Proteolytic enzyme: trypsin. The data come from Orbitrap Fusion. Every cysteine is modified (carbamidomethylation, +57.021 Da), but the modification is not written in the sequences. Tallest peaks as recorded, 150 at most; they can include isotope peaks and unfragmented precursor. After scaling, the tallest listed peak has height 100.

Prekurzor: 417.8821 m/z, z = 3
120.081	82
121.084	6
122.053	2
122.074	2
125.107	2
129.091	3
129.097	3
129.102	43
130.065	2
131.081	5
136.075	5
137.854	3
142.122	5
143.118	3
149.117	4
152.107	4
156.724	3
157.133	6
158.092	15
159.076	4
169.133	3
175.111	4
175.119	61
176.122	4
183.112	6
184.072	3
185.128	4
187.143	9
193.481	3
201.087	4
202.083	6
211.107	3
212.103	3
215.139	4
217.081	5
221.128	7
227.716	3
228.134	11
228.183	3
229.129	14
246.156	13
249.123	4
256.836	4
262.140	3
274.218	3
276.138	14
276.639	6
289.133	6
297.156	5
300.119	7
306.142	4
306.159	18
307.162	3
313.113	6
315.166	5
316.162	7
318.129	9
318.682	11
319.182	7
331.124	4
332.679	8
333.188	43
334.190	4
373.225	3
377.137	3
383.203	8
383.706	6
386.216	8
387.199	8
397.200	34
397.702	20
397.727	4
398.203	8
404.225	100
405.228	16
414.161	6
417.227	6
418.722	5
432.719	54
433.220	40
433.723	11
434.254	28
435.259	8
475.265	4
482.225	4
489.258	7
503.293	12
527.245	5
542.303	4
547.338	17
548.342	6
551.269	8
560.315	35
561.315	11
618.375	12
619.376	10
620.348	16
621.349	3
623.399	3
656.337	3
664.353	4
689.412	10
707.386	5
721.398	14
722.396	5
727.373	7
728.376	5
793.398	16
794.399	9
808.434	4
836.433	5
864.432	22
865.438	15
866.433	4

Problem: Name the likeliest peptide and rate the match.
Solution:
* LNSETFGVASAR (very high)

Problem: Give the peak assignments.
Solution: imm. F (120.081), imm. F iso1 (121.084), int(AS-CO) (131.081), y1-NH3 (158.092), int(AS) (159.076), y1 (175.119), y1 iso1 (176.122), int(NS-H2O) (184.072), int(NS) (202.083), b2-NH3 (211.107), int(SE) (217.081), int(TF-CO) (221.128), b2 (228.134), y2-NH3 (229.129), y2 (246.156), int(TF) (249.123), b3-H2O (297.156), int(SET-H2O) (300.119), int(TFG) (306.142), int(NSE-H2O) (313.113), b3 (315.166), y3-NH3 (316.162), int(SET) (318.129), int(NSE) (331.124), y3 (333.188), y3 iso1 (334.190), y4-H2O (386.216), y4-NH3 (387.199), y4 (404.225), y4 iso1 (405.228), y5 (503.293), b5-H2O (527.245), y6-H2O (542.303), y6 (560.315), y6 iso1 (561.315), y7 (707.386), y8 (808.434)